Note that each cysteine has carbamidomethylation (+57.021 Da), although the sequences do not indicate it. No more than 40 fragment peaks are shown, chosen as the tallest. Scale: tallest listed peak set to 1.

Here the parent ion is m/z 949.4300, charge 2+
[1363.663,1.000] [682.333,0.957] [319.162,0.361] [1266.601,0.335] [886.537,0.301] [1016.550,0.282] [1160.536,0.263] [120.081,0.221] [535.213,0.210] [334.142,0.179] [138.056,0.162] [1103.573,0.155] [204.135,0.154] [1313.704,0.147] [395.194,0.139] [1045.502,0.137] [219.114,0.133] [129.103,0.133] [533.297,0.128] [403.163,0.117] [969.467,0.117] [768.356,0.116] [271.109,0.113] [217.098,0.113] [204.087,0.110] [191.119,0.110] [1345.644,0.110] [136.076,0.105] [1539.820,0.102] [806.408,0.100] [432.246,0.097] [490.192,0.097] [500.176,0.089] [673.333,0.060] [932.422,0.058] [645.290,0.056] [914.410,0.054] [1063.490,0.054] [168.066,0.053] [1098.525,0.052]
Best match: FADSNPPAEYSWTIN(deam)GK
Confidence: fairly high, 90%
Monoisotopic mass: 1896.8530 Da
Error: -4.0 ppm
Bonds covered: 11 of 16
Precursor neutral mass: 1896.845 Da
Residues the ladder does not order: F1-A2, S4-N5, P7-A8, S11-W12, G16-K17
Fragment assignments:
1363.663 → y12
682.333 → y12(2+)
319.162 → y3
1266.601 → y11
120.081 → immonium F
535.213 → b5
334.142 → b3
204.135 → y2
395.194 → internal PPAE
219.114 → b2
129.103 → y1-H2O
533.297 → y5
403.163 → b4-H2O
969.467 → y8
191.119 → a2
1345.644 → y12-H2O
136.076 → immonium Y
806.408 → y7
432.246 → y4
673.333 → y12-H2O(2+)
645.290 → internal PPAEYS
1098.525 → y9

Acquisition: Sampled organism(s): Homo sapiens. The spectra were recorded with HCD fragmentation.